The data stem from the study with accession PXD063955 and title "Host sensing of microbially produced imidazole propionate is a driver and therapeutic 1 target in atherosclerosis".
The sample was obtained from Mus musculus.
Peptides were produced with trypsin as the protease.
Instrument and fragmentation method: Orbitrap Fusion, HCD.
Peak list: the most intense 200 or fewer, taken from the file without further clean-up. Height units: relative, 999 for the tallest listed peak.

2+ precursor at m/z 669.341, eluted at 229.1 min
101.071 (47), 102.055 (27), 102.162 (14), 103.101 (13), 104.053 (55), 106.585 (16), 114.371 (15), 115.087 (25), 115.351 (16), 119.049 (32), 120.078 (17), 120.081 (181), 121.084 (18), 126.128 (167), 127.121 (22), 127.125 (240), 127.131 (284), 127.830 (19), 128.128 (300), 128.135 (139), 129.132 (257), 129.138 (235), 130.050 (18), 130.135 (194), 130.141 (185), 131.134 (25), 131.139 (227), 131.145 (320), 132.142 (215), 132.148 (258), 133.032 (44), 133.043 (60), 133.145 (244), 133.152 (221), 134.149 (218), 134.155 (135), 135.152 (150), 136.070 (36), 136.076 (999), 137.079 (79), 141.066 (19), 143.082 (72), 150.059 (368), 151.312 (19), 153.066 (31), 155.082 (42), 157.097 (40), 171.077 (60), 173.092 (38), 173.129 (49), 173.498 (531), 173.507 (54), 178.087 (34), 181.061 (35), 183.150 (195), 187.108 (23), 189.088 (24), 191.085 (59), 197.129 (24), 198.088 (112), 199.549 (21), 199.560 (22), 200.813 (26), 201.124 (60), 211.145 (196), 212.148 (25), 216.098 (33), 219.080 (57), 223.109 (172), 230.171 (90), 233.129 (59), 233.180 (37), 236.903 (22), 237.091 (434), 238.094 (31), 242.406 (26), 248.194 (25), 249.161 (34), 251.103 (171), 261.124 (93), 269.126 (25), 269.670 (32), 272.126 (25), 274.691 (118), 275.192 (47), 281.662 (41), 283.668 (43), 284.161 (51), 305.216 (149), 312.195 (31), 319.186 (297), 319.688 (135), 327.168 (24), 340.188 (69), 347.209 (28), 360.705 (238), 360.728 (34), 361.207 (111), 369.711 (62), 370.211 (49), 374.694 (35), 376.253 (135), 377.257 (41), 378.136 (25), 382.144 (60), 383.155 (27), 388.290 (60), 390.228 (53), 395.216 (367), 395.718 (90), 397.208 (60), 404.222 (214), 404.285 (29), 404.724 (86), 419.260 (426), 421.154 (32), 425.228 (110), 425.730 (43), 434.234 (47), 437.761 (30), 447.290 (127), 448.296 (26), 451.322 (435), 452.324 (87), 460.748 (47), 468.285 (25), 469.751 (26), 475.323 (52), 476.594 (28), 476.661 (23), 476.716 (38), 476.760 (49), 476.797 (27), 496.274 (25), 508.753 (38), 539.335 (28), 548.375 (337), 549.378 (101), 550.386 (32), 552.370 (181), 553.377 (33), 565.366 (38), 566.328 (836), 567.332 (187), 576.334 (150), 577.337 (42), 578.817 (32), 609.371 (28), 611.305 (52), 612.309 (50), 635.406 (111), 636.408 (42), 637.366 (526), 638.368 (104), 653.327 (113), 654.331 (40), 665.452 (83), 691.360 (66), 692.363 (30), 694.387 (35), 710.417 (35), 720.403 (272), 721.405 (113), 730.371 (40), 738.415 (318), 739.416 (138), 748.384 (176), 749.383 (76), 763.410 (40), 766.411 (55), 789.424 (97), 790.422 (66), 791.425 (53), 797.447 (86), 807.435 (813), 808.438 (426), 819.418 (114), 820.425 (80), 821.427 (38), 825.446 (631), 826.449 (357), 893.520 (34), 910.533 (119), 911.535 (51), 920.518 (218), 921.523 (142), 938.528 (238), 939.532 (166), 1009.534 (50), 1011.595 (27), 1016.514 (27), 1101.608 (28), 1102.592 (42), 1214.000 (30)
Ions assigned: 150.06 -> y1 | 237.09 -> y2 | 419.26 -> b1 | 566.33 -> b2 | 637.37 -> b3 | 738.42 -> b4 | 825.45 -> b5 | 938.53 -> b6 | 219.08 -> y2-H2O | 382.14 -> y3-H2O | 720.40 -> b4-H2O | 807.44 -> b5-H2O | 920.52 -> b6-H2O | 609.37 -> a3 | 710.42 -> a4 | 797.45 -> a5 | 910.53 -> a6 | 155.08 -> internal AT-H2O | 171.08 -> internal TS-H2O | 173.09 -> internal AT | 173.13 -> internal SL-CO | 189.09 -> internal TS | 201.12 -> internal SL | 223.11 -> internal YS-CO | 251.10 -> internal YS | 104.05 -> Imm-M | 120.08 -> Imm-F | 136.08 -> Imm-Y | 305.22 -> intact tag | 126.13 -> reporter ion | 127.12 -> reporter ion | 127.13 -> reporter ion | 127.13 -> reporter ion | 128.13 -> reporter ion | 128.14 -> reporter ion | 129.13 -> reporter ion | 129.14 -> reporter ion | 130.14 -> reporter ion | 130.14 -> reporter ion | 131.13 -> reporter ion | 131.14 -> reporter ion | 131.15 -> reporter ion | 132.14 -> reporter ion | 132.15 -> reporter ion | 133.15 -> reporter ion | 133.15 -> reporter ion | 134.15 -> reporter ion | 134.16 -> reporter ion | 135.15 -> reporter ion | 121.08 -> Imm-F iso1 | 137.08 -> Imm-Y iso1 | 238.09 -> y2 iso1 | 567.33 -> b2 iso1 | 638.37 -> b3 iso1 | 721.41 -> b4-H2O iso1 | 739.42 -> b4 iso1 | 808.44 -> b5-H2O iso1 | 826.45 -> b5 iso1 | 911.54 -> a6 iso1 | 921.52 -> b6-H2O iso1 | 939.53 -> b6 iso1
Candidates, best first:
* (+304.21)-NFATSLYSM 99%
Theoretical neutral mass: 1336.6658 Da; Intensity explained: 60%; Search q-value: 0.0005; Observed mass: 1336.667 Da; Specificity: one end was not made by the enzyme